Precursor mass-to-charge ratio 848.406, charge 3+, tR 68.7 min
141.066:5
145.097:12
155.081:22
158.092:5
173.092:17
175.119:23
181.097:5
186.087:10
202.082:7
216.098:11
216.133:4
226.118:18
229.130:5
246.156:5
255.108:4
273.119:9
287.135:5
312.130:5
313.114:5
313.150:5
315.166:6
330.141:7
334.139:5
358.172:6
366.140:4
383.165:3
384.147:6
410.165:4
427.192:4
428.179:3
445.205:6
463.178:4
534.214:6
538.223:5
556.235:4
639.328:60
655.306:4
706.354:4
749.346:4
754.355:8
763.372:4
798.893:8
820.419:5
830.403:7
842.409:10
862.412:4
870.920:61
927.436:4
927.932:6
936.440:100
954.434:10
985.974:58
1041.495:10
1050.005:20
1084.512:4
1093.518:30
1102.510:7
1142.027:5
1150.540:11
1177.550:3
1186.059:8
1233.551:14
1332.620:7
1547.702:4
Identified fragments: 936.440 -> y17++, 870.920 -> y16++, 639.328 -> y5, 985.974 -> y18++, 1093.518 -> y20++, 175.119 -> y1, 155.081 -> b2-H2O, 1050.005 -> y19++, 226.118 -> b3-H2O, 173.092 -> b2, 145.097 -> a2, 1150.540 -> y21++, 216.098 -> int SQ, 1041.495 -> y19-NH3++, 842.409 -> y15++, 186.087 -> int AN, 954.434 -> y8, 273.119 -> int ANS, 754.355 -> y6, 798.893 -> y14++, 1186.059 -> y22++, 202.082 -> int NS, 330.141 -> int NSQ, 445.205 -> b5, 315.166 -> int SQV, 927.932 -> y17-NH3++, 358.172 -> b4, 158.092 -> y1-NH3, 246.156 -> y2, 229.130 -> y2-NH3, 287.135 -> int TAN, 1142.027 -> y21-NH3++, 312.130 -> int NSQ-H2O, 556.235 -> b6-NH3, 763.372 -> y13++, 427.192 -> b5-H2O, 862.412 -> y16-NH3++, 706.354 -> y12++, 927.436 -> y17-H2O++, 216.133 -> a3, 255.108 -> int ANS-H2O, 655.306 -> b7-NH3, 1084.512 -> y20-H2O++, 428.179 -> b5-NH3, 1177.550 -> y22-NH3++
Top hit: ATANSQVMGSANSTLRAEDMYVAR 0.99
Chemical formula: C103H171N33O38S2 | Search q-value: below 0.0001 | Source protein: G protein-coupled receptor class C group 5 member C (GPRC5C, A0A9L0RWM3) | Residues: 439-462 | Species: Equus caballus | Residues the ladder does not order: A1-T2, S13-R16, A17-E18, M20-V22

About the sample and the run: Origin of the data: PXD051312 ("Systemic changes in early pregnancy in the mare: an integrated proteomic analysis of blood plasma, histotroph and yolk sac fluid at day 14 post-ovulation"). The sample was obtained from Equus caballus. Protease: trypsin. Fragmentation by HCD.